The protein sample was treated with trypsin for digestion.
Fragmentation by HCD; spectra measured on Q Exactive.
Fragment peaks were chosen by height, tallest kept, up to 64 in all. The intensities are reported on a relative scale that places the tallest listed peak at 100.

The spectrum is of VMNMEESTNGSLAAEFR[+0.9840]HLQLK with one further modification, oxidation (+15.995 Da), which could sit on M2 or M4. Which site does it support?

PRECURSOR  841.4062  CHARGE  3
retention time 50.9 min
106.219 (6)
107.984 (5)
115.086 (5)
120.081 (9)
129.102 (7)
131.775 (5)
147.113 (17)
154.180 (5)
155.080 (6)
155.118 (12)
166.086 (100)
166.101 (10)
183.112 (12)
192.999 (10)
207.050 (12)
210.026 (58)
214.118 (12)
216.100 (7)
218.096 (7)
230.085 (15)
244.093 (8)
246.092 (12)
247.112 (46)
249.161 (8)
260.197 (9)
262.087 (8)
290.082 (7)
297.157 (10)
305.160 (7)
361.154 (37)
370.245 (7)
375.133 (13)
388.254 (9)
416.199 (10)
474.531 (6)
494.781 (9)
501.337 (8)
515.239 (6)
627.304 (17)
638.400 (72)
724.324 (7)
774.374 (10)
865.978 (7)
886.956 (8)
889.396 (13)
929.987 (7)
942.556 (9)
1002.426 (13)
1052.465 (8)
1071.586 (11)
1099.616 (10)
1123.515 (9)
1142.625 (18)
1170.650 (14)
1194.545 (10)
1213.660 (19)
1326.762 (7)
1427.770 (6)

Looking at b2 at 247.112 and b3 at 361.154, the match is with M2, not with M4. The site turns out to be M2: VM[+15.9949]NMEESTNGSLAAEFR[+0.9840]HLQLK.

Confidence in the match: highly likely
Assignments: 120.081 imm F, 129.102 y1-H2O, 147.113 y1, 183.112 b2-CH4SO, 247.112 b2, 260.197 y2, 297.157 b3-CH4SO, 361.154 b3, 370.245 y3-H2O, 375.133 int(NME), 388.254 y3, 501.337 y4, 638.400 y5, 886.956 y16^2, 942.556 y7, 1002.426 b18-H2O^2, 1071.586 y8, 1123.515 b20-NH3^2, 1142.625 y9, 1213.660 y10, 1326.762 y11